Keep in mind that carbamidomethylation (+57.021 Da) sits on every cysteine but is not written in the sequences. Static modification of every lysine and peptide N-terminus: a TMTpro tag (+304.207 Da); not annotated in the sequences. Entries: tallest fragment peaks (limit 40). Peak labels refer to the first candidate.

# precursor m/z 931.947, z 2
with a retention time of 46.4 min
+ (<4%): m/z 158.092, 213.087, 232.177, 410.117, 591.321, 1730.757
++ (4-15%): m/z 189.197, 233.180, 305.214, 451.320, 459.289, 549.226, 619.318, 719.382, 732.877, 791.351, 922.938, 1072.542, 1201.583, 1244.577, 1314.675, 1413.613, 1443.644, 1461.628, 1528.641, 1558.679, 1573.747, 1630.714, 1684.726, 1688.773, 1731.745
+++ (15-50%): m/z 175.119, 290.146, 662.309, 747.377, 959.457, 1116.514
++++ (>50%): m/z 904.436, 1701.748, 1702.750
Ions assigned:
- y_1 +R, 175.119
- y_2 +D, 290.146
- y_5 +GSD, 549.226
- y_6 +L, 662.309
- y_7 +E, 791.351
- y_8 +L, 904.436
- y_10 +PD, 1116.514
- y_11 +Q, 1244.577
- y_13 +GC, 1461.628
- b_2 +PG, 459.289
- b_3 +C, 619.318
- b_4 +Q, 747.377
- b_6 +PD, 959.457
- b_7 +L, 1072.542
- b_8 +E, 1201.583
- b_9 +L, 1314.675
- b_12 +GSD, 1573.747
- b_13 +D, 1688.773
- y_1-NH3, 158.092
- a_3, 591.321
- a_4, 719.382
- parent-H2O++, 922.938
- internal PD, 213.087
- tag ion, 305.214
Best hit: PGCQPDLELGSDDR - confident
Modifications: only the fixed ones | Molecular formula: C70[13C]7H124N20[15N]2O29S | Monoisotopic mass: 1861.8801 Da | Explained intensity: 57% | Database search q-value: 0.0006 | Neutral mass: 1861.879 Da | Residues the ladder does not order: P5-D6, G10-D12

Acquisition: Organism: Mus musculus. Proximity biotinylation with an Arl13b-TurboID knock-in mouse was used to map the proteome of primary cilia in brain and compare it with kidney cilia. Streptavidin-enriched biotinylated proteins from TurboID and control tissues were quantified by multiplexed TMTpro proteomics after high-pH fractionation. Sample conditions: extract: streptavidin-enriched biotinylated proteins; fraction: fraction 1. The peptides come from proteins digested with trypsin. Note that fragmentation was by HCD.